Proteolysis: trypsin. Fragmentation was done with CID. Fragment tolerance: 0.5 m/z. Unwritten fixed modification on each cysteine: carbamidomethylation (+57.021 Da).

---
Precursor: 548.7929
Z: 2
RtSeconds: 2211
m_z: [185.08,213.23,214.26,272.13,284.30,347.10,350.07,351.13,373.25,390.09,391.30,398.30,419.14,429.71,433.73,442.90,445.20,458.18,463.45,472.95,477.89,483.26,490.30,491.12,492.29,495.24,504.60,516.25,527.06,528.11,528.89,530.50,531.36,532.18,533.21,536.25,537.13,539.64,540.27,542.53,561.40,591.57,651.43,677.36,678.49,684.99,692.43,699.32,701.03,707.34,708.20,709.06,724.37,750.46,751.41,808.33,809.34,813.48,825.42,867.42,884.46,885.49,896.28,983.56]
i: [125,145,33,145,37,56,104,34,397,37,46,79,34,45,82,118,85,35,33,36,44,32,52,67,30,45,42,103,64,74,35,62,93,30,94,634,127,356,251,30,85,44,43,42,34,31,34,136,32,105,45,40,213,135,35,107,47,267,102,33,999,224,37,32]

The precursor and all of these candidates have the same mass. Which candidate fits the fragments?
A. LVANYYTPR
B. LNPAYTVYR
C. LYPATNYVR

Answer: A
Ion types: b and y; matched: 16 for A, 4 for B and 3 for C.

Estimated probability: 0.99
Explained peaks: a2 = 185.08 | b2 = 213.23 | y2 = 272.13 | b3 = 284.30 | y3 = 373.25 | b4 = 398.30 | y7-H2O²⁺ = 433.73 | y7²⁺ = 442.90 | y4 = 536.25 | y4 13C = 537.13 | p-H2O²⁺ = 539.64 | b5 = 561.40 | y5 = 699.32 | b6-NH3 = 707.34 | b6-NH3 13C = 708.20 | b6 = 724.37 | b7-NH3 = 808.33 | b7-NH3 13C = 809.34 | y6 = 813.48 | b7 = 825.42 | y7-NH3 = 867.42 | y7 = 884.46 | y7 13C = 885.49 | y8 = 983.56